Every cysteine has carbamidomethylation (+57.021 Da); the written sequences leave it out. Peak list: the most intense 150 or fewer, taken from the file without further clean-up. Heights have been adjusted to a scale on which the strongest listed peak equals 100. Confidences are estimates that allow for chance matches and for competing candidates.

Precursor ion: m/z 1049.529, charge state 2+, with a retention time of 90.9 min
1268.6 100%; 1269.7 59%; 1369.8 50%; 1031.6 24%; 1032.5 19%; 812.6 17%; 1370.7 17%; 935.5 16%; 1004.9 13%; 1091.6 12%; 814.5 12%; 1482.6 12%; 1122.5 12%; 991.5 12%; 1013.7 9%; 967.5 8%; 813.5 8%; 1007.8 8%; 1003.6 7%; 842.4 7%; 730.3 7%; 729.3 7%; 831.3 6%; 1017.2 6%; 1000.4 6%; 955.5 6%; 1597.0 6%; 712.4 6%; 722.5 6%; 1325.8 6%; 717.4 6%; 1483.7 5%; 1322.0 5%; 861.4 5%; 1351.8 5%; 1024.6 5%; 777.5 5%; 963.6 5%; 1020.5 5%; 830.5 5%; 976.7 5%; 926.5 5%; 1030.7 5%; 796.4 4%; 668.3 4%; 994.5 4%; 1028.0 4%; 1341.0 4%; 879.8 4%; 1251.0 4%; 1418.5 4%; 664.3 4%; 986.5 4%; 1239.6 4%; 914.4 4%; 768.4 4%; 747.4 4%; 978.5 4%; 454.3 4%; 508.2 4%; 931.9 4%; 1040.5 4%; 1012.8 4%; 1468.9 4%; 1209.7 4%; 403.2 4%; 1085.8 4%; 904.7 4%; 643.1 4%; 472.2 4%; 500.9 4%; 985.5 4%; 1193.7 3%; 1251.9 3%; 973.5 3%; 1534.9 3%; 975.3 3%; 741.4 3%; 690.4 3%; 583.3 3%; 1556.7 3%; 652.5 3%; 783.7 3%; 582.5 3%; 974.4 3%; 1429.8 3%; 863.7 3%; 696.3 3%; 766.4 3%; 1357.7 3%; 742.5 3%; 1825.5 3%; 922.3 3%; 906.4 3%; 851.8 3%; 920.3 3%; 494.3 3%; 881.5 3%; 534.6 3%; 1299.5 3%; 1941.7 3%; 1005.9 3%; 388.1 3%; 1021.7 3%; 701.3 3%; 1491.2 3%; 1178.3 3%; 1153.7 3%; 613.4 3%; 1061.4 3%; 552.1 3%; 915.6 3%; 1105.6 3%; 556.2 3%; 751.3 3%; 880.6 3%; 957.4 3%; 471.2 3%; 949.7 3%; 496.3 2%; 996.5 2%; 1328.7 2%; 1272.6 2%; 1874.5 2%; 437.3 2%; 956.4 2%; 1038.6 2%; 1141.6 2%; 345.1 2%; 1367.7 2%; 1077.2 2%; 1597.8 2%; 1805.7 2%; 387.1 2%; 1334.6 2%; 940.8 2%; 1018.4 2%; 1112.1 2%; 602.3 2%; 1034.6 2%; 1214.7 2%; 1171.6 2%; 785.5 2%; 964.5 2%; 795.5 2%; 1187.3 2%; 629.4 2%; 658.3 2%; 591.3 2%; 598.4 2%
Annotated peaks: b5-H2O = 598.4, a6 = 701.3, b6-NH3 = 712.4, b6 = 729.3, y6 = 741.4, b7-H2O = 812.6, b7 = 830.5, y7 = 842.4, y16++ = 935.5, y8 = 955.5, y8 M+1 = 956.4, b17-H2O++ = 967.5, b9-H2O = 1024.6, y9-H2O = 1038.6, y10 = 1171.6, b11-NH3 = 1239.6, y11 = 1268.6, y11 M+1 = 1269.7, b12 = 1357.7, y12 = 1369.8, y12 M+1 = 1370.7, y13 = 1482.6, y13 M+1 = 1483.7, b14-NH3 = 1556.7, b16-H2O = 1805.7
Assignment: VEICNLTPDTLTSESYKK
How sure: near certain
Modified residues: only the fixed ones | Molecular formula: C90H148N22O33S | Calculated mass: 2097.0300 Da | Explained intensity: 40% | Cleavages seen: 8 of 17 | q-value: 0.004 | Protein's organism: Canis lupus | Precursor neutral mass: 2097.043 Da | Order not fixed by the main ion series: V1-E2, I3-N5, D9-T10, S13-K18

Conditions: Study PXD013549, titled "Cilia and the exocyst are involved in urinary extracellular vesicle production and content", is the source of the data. Species sampled: Canis lupus familiaris. EVs from conditioned medium isolated by differential ultracentrifugation (143,000 x g); reduced, alkylated, trypsin-digested with deoxycholate, Strata-X cleanup; nano-LC C18 5–50% acetonitrile gradient on Orbitrap Elite. Conditions of this sample: strain: MDCK; material: extracellular vesicles from conditioned medium; medium: MEM with 5% exosome-depleted FBS; extract: ultracentrifugation pellet, tryptic digest. Cleavage enzyme: trypsin. Acquired on LTQ Orbitrap Elite. Fragment masses are of low resolution, good to about 0.5 m/z.